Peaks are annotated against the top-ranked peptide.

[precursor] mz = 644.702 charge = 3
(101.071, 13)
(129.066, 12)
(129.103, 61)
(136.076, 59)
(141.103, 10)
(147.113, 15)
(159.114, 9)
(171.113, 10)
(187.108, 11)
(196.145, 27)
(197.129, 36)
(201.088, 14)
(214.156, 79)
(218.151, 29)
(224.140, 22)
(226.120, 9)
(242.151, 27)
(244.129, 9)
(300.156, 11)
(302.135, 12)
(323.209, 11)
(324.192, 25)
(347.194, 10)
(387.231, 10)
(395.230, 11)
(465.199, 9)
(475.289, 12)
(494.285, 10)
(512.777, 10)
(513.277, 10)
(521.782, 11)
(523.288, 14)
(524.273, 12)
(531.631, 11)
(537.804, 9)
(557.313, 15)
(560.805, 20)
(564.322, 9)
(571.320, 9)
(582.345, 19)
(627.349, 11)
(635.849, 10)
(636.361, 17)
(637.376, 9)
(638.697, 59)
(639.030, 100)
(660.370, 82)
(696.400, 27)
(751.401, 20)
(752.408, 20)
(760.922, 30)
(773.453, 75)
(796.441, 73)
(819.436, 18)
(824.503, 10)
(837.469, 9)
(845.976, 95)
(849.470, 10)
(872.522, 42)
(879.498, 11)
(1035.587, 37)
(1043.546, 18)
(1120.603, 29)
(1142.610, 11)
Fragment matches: 147.113 = y1 +K | 218.151 = y2 +A | 347.194 = y3 +E | 475.289 = y4 +K | 660.370 = y6 +GQ | 773.453 = y7 +I | 387.231 = y7++ | 872.522 = y8 +V | 1035.587 = y9 +Y | 582.345 = y10++ +K | 696.400 = y12++ +LD | 760.922 = y13++ +E | 796.441 = y14++ +A | 845.976 = y15++ +V | 564.322 = y15+++ | 242.151 = b2 +QI | 129.103 = y1-H2O | 752.408 = y13-NH3++ | 837.469 = y15-NH3++ | 224.140 = b2-H2O | 323.209 = b3-H2O | 324.192 = b3-NH3 | 395.230 = b4-NH3 | 523.288 = b5-H2O | 524.273 = b5-NH3 | 751.401 = b7-H2O | 879.498 = b8-H2O | 1043.546 = b9-NH3 | 521.782 = b9-H2O++ | 1142.610 = b10-NH3 | 571.320 = b10-H2O++ | 849.470 = b15-NH3++ | 101.071 = a1 | 214.156 = a2 | 638.697 = p-H2O+++ | 639.030 = p-NH3+++ | 171.113 = VA internal | 201.088 = AE internal | 244.129 = DK internal | 300.156 = VAE internal | 136.076 = immonium Y
ID: QIVAELDKYVIGQKEAK
Confidence: 99%
Modified residues: none
Intensity explained: 79%
Backbone bonds with an ion: 13 of 16
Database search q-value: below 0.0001
Protein match: ATP-dependent protease ATPase subunit HslU (hslU, A0A1M6EY39)
Measured neutral mass: 1931.084 Da

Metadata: Source species: Desulfofundulus sp. TPOSR. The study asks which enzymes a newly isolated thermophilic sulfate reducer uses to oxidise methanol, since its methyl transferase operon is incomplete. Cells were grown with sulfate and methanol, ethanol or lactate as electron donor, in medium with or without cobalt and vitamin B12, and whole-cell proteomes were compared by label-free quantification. Recorded for this sample: strain: TPOSR (DSM 110707); genome: GCF_011393055.1; material: cells; treatment: lactate (20 mM) as electron donor; time: mid-exponential phase. Enzyme used for proteolysis: trypsin. For these measurements the instrument was Orbitrap Exploris 480 and fragmentation was done by HCD.